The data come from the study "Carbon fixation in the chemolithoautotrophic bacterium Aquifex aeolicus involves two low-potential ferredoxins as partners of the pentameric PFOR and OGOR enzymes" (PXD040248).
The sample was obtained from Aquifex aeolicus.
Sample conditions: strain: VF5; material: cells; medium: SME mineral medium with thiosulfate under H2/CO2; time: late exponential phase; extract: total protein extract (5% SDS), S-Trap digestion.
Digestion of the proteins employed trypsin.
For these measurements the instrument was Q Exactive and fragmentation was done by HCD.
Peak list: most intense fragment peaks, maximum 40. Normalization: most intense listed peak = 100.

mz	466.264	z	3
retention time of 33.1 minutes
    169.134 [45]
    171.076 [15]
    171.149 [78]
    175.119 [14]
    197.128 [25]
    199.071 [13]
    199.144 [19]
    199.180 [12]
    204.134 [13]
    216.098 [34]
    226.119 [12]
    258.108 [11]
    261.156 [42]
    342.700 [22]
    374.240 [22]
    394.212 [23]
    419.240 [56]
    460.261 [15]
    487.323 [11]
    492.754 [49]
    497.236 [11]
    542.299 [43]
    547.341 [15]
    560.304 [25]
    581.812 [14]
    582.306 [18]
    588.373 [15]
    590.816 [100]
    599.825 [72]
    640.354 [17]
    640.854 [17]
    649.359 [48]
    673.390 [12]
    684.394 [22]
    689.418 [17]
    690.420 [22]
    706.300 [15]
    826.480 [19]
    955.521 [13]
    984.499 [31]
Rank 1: VVDKEHTTIIGGK, confident, 99%
Backbone bonds with an ion: 10 of 12 | Protein match: Chaperonin GroEL (groEL, O67943) | Residues: 324-336 | Organism: Aquifex aeolicus | Observed mass: 1395.770 Da | Order not shown by the fragments: D3-K4, G12-K13
Peak labels:
    169.134 [45] (?)
    171.076 [15] (?)
    171.149 [78] (a2+)
    175.119 [14] (?)
    197.128 [25] (?)
    199.071 [13] (?)
    199.144 [19] (b2+)
    199.180 [12] (?)
    204.134 [13] (y2+)
    216.098 [34] (?)
    226.119 [12] (?)
    258.108 [11] (?)
    261.156 [42] (y3+)
    342.700 [22] (?)
    374.240 [22] (y4+)
    394.212 [23] (?)
    419.240 [56] (?)
    460.261 [15] (precursor-H2O+++)
    487.323 [11] (y5+)
    492.754 [49] (?)
    497.236 [11] (?)
    542.299 [43] (?)
    547.341 [15] (?)
    560.304 [25] (b10-NH3++)
    581.812 [14] (?)
    582.306 [18] (?)
    588.373 [15] (y6+)
    590.816 [100] (y11-H2O++)
    599.825 [72] (y11++)
    640.354 [17] (y12-H2O++)
    640.854 [17] (y12-H2O++ isotope)
    649.359 [48] (y12++)
    673.390 [12] (?)
    684.394 [22] (?)
    689.418 [17] (y7+)
    690.420 [22] (?)
    706.300 [15] (?)
    826.480 [19] (y8+)
    955.521 [13] (y9+)
    984.499 [31] (?)